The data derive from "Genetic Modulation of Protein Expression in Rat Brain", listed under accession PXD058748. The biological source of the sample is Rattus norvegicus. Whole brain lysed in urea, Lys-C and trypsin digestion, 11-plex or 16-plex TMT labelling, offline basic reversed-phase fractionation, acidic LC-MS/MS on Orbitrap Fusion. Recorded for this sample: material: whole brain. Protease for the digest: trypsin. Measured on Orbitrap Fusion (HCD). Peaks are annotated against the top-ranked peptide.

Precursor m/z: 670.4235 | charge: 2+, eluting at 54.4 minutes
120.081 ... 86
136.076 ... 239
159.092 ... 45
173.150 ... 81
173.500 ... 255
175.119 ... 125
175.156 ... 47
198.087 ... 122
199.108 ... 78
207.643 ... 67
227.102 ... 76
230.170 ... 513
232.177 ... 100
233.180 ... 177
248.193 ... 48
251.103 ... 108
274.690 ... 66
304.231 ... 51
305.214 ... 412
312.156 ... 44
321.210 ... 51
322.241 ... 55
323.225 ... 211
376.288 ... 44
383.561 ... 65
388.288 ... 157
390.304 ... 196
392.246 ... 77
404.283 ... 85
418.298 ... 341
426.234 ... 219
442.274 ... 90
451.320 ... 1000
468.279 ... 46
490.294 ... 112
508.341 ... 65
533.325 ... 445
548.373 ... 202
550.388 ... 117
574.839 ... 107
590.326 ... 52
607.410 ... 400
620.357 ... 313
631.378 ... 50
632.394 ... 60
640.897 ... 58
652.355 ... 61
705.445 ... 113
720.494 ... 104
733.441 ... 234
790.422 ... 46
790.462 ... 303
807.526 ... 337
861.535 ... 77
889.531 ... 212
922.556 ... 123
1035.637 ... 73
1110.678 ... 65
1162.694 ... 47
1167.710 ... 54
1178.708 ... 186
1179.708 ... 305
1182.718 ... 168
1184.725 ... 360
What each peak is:
- 451.320: y(1) +K[TMTpro]
- 550.388: y(2) +V
- 607.410: y(3) +G
- 720.494: y(4) +L
- 807.526: y(5) +S
- 922.556: y(6) +D
- 418.298: b(1) +[TMTpro]-L
- 533.325: b(2) +D
- 620.357: b(3) +S
- 733.441: b(4) +L
- 790.462: b(5) +G
- 889.531: b(6) +V
- 390.304: a(1)
- 705.445: a(4)
- 861.535: a(6)
- 305.214: cleaved tag
Leading candidate: [TMTpro]-LDSLGVK[TMTpro]
Match confidence: 0.99
Next best: n/a
Modified residues: a TMTpro tag on the N-terminus and a TMTpro tag on K7 | Chemical formula: C48[13C]14H108N10[15N]4O17 | Monoisotopic mass: 1338.8368 Da | Precursor mass error: -3.2 ppm | Explained intensity: 46% | Backbone bonds with an ion: 6 of 6 | Taxon: Rattus norvegicus | Precursor neutral mass: 1338.832 Da | Residues the ladder does not order: none